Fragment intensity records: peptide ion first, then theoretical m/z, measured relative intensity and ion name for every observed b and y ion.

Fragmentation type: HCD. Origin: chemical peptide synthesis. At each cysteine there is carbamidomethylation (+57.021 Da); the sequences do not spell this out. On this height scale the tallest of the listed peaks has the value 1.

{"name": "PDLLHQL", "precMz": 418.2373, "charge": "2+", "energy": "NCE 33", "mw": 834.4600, "ms2": [[132.102, 0.26, "y1"], [213.087, 0.89, "b2"], [260.160, 0.23, "y2"], [288.661, 0.18, "b5²⁺"], [326.171, 0.72, "b3"], [352.690, 0.20, "b6²⁺"], [397.219, 1.00, "y3"], [439.255, 0.20, "b4"], [510.303, 0.21, "y4"], [576.314, 0.37, "b5"], [623.388, 0.18, "y5"], [738.414, 0.48, "y6"]]}

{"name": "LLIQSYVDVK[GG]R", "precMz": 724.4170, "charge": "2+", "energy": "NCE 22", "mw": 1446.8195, "ms2": [[175.119, 0.12, "y1"], [227.175, 0.61, "b2"], [340.259, 0.20, "b3"], [417.257, 0.13, "y2"], [468.318, 0.16, "b4"], [516.325, 0.14, "y3"], [554.791, 0.26, "y8²⁺"], [555.350, 0.07, "b5"], [611.333, 0.97, "y9²⁺"], [631.352, 0.35, "y4"], [667.875, 0.21, "y10²⁺"], [718.413, 0.12, "b6"], [730.421, 0.56, "y5"], [817.482, 0.09, "b7"], [893.484, 0.44, "y6"], [932.509, 0.08, "b8"], [980.516, 1.00, "y7"], [1031.577, 0.06, "b9"], [1108.575, 0.68, "y8"], [1221.659, 0.23, "y9"], [1273.715, 0.07, "b10"]]}

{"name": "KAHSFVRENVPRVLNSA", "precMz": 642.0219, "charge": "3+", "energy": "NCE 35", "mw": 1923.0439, "ms2": [[177.087, 0.13, "y2"], [200.139, 0.13, "b2"], [291.130, 0.02, "y3"], [337.198, 0.10, "b3"], [535.281, 0.04, "b9²⁺"], [584.815, 0.04, "b10²⁺"], [627.849, 0.04, "y11²⁺"], [633.341, 0.02, "b11²⁺"], [677.383, 0.06, "y12²⁺"], [750.918, 0.25, "y13²⁺"], [756.436, 0.17, "y7"], [794.434, 1.00, "y14²⁺"], [862.963, 0.62, "y15²⁺"], [874.489, 0.04, "b15²⁺"], [898.482, 0.56, "y16²⁺"], [969.548, 0.04, "y9"], [1098.590, 0.04, "y10"]]}

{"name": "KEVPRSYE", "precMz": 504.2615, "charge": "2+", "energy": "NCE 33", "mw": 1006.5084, "ms2": [[148.060, 0.04, "y1"], [258.145, 0.06, "b2"], [357.213, 0.11, "b3"], [430.735, 0.02, "b7²⁺"], [554.257, 0.03, "y4"], [651.310, 0.89, "y5"], [750.378, 0.70, "y6"], [860.462, 0.01, "b7"], [879.421, 1.00, "y7"]]}

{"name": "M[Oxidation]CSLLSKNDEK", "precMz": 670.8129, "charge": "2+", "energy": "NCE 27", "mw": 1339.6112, "ms2": [[147.113, 0.43, "y1"], [276.155, 0.71, "y2"], [308.073, 0.57, "b2"], [395.105, 0.29, "b3"], [508.189, 0.14, "b4"], [533.239, 0.86, "b9²⁺"], [597.295, 0.14, "y10²⁺"], [597.760, 0.29, "b10²⁺"], [621.273, 0.14, "b5"], [633.320, 0.14, "y5"], [720.352, 0.71, "y6"], [833.436, 0.57, "y7"], [946.520, 0.43, "y8"], [1033.552, 0.71, "y9"], [1065.470, 1.00, "b9"], [1194.513, 0.29, "b10"]]}

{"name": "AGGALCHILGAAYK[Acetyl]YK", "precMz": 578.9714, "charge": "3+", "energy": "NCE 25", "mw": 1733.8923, "ms2": [[129.066, 0.34, "b2"], [147.113, 0.03, "y1"], [186.087, 0.23, "b3"], [257.124, 0.21, "b4"], [310.176, 0.09, "y2"], [322.176, 0.03, "y4²⁺"], [357.695, 0.08, "y5²⁺"], [370.208, 0.07, "b5"], [390.695, 0.13, "b8²⁺"], [393.213, 0.05, "y6²⁺"], [421.724, 0.05, "y7²⁺"], [447.237, 0.11, "b9²⁺"], [475.747, 0.09, "b10²⁺"], [478.266, 0.05, "y8²⁺"], [480.282, 0.16, "y3"], [511.266, 0.12, "b11²⁺"], [546.785, 0.05, "b12²⁺"], [603.338, 0.13, "y10²⁺"], [643.345, 0.37, "y4"], [667.298, 0.11, "b7"], [683.353, 0.52, "y11²⁺"], [713.369, 0.01, "b14²⁺"], [714.382, 0.32, "y5"], [739.895, 0.61, "y12²⁺"], [775.413, 0.24, "y13²⁺"], [780.382, 0.29, "b8"], [785.419, 0.12, "y6"], [803.924, 0.89, "y14²⁺"], [832.435, 0.99, "y15²⁺"], [842.441, 1.00, "y7"], [893.466, 0.11, "b9"], [950.488, 0.08, "b10"], [955.525, 0.32, "y8"], [1021.525, 0.05, "b11"], [1068.609, 0.07, "y9"], [1092.562, 0.02, "b12"], [1205.668, 0.03, "y10"]]}

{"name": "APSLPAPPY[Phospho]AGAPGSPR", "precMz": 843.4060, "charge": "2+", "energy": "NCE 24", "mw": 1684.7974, "ms2": [[169.097, 0.04, "b2"], [256.129, 0.10, "b3"], [272.172, 0.05, "y2"], [369.213, 0.35, "b4"], [466.266, 0.06, "b5"], [513.278, 0.16, "y5"], [537.303, 0.57, "b6"], [575.258, 0.76, "y11²⁺"], [641.337, 0.05, "y7"], [659.303, 0.91, "y13²⁺"], [712.374, 0.02, "y8"], [715.845, 0.16, "y14²⁺"], [759.361, 0.03, "y15²⁺"], [807.887, 0.07, "y16²⁺"], [974.438, 0.02, "b9"], [1045.475, 0.03, "b10"], [1052.456, 0.07, "y10"], [1149.509, 1.00, "y11"], [1173.534, 0.10, "b12"], [1220.546, 0.08, "y12"], [1317.599, 0.72, "y13"], [1517.715, 0.03, "y15"]]}